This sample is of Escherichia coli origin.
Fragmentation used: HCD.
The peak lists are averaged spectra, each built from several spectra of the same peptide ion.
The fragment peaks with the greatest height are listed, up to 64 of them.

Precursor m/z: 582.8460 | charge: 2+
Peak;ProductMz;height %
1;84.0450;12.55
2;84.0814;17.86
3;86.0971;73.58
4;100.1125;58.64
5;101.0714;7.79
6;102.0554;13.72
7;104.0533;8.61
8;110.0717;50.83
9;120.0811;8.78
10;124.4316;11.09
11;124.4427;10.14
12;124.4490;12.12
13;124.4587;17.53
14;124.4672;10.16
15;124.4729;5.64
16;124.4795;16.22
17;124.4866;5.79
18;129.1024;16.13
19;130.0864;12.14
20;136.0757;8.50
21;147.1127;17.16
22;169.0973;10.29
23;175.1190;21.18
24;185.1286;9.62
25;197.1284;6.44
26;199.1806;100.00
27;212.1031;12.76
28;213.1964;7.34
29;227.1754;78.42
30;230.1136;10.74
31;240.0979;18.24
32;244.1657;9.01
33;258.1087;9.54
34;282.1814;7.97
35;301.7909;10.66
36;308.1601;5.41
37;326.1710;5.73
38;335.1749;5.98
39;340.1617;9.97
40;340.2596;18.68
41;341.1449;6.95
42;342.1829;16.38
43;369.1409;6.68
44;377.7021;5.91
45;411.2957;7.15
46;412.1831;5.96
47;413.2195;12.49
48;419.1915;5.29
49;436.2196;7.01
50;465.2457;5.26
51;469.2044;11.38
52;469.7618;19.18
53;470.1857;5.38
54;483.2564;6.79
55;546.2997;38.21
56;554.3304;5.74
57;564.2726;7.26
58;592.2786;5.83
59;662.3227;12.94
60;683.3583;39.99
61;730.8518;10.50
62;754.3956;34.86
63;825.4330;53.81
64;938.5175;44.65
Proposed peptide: VI(+14.02)IAAHGNSLR [99%]
Formula: C51H89N17O14
Theoretical neutral mass: 1163.6775 Da
Intensity explained: 55%
Organism: Escherichia coli
What each peak is: [(86.0971, "immonium L/I"), (110.0717, "immonium H"), (175.1190, "y(1)+"), (185.1286, "internal IA"), (199.1806, "a(2)+"), (227.1754, "b(2)+"), (340.2596, "b(3)+"), (342.1829, "y(6)++"), (377.7021, "y(7)++"), (411.2957, "b(4)+"), (413.2195, "y(8)++"), (469.7618, "y(9)++"), (546.2997, "y(5)+"), (683.3583, "y(6)+"), (754.3956, "y(7)+"), (825.4330, "y(8)+"), (938.5175, "y(9)+")]